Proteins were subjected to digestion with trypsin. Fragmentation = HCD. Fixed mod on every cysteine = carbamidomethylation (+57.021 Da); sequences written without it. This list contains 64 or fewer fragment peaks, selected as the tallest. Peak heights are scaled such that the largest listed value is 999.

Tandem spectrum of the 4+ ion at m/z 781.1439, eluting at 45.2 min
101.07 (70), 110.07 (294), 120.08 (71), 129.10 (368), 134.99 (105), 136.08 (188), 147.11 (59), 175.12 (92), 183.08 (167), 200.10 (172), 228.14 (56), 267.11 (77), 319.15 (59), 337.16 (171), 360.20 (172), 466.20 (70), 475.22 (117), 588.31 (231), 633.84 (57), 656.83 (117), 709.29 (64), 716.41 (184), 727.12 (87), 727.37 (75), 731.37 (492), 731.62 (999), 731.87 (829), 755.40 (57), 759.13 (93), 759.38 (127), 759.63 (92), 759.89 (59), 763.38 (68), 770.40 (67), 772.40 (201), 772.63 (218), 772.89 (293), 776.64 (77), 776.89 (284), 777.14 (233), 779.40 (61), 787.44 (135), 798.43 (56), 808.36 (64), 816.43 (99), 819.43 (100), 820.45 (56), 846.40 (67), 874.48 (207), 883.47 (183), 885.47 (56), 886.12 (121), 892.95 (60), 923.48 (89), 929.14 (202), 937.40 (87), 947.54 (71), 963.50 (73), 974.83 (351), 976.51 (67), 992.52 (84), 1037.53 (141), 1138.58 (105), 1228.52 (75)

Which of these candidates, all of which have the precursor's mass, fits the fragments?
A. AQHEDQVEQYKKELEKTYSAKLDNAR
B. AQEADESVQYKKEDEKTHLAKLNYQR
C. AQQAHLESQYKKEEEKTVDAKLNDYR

A = AQHEDQVEQYKKELEKTYSAKLDNAR. Tally of matched b and y ions: 22 for A, 4 for B and 3 for C.

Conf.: 99%
Peak identities: [(101.07, "imm. Q"), (110.07, "imm. H"), (136.08, "imm. Y"), (175.12, "y(1)"), (183.08, "b(2)-NH3"), (200.10, "b(2)"), (228.14, "internal QV"), (267.11, "internal HE"), (319.15, "b(3)-H2O"), (337.16, "b(3)"), (360.20, "y(3)"), (466.20, "b(4)"), (475.22, "y(4)"), (588.31, "y(5)"), (633.84, "y(11)^2+"), (709.29, "b(6)"), (716.41, "y(6)"), (731.37, "y(24)^4+"), (731.62, "y(24)^4+ M+1"), (731.87, "y(24)^4+ M+2"), (776.64, "parent-H2O^4+"), (776.89, "parent-NH3^4+"), (777.14, "parent-NH3^4+ M+1"), (787.44, "y(7)"), (808.36, "b(7)"), (819.43, "y(14)^2+"), (874.48, "y(8)"), (883.47, "y(15)^2+"), (886.12, "y(22)^3+"), (929.14, "y(23)^3+"), (937.40, "b(8)"), (974.83, "y(24)^3+"), (1037.53, "y(9)"), (1138.58, "y(10)"), (1228.52, "b(10)")]